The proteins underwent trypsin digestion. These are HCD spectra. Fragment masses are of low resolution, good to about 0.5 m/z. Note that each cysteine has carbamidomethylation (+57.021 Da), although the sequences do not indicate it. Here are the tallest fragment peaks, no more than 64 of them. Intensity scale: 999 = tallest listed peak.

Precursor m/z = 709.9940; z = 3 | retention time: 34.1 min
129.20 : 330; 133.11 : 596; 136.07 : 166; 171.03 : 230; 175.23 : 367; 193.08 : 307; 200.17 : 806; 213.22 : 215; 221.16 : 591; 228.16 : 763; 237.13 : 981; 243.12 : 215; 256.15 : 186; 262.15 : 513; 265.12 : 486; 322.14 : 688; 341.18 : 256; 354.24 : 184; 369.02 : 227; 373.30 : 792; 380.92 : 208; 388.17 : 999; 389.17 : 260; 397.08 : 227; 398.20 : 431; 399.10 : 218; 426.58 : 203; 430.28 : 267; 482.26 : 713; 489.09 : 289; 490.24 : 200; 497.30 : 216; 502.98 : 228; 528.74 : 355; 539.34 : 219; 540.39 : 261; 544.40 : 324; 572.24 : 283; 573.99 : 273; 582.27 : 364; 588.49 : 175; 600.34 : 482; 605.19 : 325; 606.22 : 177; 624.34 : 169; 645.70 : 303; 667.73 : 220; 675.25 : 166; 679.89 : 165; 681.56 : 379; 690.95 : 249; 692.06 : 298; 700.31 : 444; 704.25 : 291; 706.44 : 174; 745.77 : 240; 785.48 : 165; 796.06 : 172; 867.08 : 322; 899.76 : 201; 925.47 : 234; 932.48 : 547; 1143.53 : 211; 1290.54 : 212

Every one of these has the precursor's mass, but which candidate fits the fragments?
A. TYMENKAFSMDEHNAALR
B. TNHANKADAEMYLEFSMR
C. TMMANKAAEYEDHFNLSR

A. Matches among the b and y ions: 15 for A, 5 for B and 4 for C.

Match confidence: firm, 99%
Assignments: 136.07 imm Y; 175.23 y1; 237.13 a2; 265.12 b2; 341.18 y6²⁺ or y3-H2O; 430.28 y4; 497.30 a4 or y13³⁺; 528.74 y9²⁺; 544.40 y5; 572.24 y10²⁺; 645.70 y11²⁺; 681.56 y6 or y12²⁺; 704.25 prec-H2O³⁺; 745.77 y13²⁺; 867.08 y15²⁺; 925.47 y8; 932.48 y16²⁺; 1143.53 y10; 1290.54 y11